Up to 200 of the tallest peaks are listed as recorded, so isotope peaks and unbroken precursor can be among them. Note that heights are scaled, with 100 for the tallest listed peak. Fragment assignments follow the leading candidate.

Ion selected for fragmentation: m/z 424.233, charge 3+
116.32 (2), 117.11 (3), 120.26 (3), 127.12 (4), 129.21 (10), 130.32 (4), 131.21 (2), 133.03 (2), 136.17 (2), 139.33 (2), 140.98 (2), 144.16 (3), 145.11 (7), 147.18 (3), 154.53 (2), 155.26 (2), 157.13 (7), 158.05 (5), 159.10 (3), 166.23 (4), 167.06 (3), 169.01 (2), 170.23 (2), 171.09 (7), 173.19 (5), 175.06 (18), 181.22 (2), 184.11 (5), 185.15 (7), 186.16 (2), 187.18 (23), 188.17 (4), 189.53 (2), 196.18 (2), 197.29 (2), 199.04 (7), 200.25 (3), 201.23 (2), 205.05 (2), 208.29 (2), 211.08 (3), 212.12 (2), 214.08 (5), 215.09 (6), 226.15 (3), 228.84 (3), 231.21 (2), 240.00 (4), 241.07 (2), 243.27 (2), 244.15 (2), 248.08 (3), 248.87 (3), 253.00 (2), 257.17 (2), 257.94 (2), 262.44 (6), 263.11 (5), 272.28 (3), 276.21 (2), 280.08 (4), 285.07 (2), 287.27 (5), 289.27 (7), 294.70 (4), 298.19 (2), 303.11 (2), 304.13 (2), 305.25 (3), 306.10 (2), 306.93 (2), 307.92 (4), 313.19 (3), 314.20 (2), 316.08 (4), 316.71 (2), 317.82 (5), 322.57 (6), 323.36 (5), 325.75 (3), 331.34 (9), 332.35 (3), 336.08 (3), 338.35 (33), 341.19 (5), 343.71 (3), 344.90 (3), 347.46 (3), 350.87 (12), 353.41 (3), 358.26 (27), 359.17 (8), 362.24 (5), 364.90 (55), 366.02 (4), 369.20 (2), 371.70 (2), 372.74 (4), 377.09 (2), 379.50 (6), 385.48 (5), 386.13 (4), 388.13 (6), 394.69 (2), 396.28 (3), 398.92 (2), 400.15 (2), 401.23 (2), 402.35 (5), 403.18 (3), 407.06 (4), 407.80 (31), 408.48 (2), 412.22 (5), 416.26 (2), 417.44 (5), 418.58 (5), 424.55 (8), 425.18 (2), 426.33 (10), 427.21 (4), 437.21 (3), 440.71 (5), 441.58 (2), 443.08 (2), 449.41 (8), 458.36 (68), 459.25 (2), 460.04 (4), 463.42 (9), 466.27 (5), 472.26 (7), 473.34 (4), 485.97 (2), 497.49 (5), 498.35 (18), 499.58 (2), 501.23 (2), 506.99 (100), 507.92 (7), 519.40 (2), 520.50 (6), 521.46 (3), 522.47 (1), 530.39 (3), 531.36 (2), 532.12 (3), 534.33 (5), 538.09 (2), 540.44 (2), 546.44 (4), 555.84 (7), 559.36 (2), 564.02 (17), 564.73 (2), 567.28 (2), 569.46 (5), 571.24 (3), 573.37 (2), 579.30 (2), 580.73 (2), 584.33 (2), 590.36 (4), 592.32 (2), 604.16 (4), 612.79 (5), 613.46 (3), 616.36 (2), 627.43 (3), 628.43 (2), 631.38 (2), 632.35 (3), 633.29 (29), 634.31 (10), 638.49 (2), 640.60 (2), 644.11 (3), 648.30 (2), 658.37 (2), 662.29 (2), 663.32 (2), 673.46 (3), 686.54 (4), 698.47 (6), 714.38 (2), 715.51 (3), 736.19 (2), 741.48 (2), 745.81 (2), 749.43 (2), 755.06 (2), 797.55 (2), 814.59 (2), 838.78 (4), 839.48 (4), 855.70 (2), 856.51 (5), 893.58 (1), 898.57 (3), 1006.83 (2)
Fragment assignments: 175.06 -> y1 +R, 331.34 -> y2 +R, 358.26 -> y6^2, 407.80 -> y7^2 +V, 458.36 -> y8^2 +T, 506.99 -> y9^2 +P, 338.35 -> y9^3, 564.02 -> y10^2 +N, 145.11 -> b2 +GS, 449.41 -> y8-H2O^2
Putative peptide: GSNPTVAALERR (confidence 0.99)
Elemental formula: C52H91N19O18 | Calculated mass: 1269.6789 Da | Backbone bonds with an ion: 7 of 11 | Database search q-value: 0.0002 | Measured neutral mass: 1269.677 Da

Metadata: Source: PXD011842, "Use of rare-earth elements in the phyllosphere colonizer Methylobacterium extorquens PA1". organism=Methylorubrum extorquens PA1. Digest: trypsin. Mass spectrometer Orbitrap Fusion, fragmentation HCD. Low-resolution MS/MS; allow 0.5 m/z on fragment masses.